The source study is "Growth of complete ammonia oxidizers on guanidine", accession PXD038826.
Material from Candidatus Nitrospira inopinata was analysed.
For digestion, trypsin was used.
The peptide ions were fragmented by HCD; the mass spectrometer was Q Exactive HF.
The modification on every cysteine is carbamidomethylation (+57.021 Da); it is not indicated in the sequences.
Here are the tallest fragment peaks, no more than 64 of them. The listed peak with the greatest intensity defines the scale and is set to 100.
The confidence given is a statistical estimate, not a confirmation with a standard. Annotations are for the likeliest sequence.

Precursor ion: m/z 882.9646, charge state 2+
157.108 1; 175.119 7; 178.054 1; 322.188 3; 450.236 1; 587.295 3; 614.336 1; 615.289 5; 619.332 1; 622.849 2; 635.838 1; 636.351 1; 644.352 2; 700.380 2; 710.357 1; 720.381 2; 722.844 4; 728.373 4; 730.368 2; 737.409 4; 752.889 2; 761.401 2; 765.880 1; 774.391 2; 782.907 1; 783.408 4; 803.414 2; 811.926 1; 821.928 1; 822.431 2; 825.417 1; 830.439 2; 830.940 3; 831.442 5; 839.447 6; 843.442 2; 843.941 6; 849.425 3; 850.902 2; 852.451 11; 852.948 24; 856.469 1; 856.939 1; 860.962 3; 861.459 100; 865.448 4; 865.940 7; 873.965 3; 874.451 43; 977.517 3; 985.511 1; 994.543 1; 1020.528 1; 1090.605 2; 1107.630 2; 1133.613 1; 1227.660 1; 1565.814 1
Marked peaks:
157.108  y1-H2O
175.119  y1
322.188  y2
614.336  y10-NH3(2+)
619.332  y5-NH3
622.849  y10(2+)
720.381  y6-NH3
737.409  y6
752.889  y13-NH3(2+)
761.401  y13(2+)
803.414  y14-NH3(2+)
811.926  y14(2+)
849.425  y7-NH3
873.965  precursor-H2O(2+)
874.451  precursor-NH3(2+)
977.517  y8-NH3
994.543  y8
1090.605  y9-NH3
1107.630  y9
1227.660  y10-NH3
Possible identities:
1. [+43.0058]-VTGGYHLKETGTRFR (0.80)
2. VTGGYHLK[+43.0058]ETGTRFR (0.05)
Protein: Putative Vitamin B12 transporter BtuB (NITINOP_2550, A0A0S4L0I7)
Species: Candidatus Nitrospira
Measured neutral mass: 1763.915 Da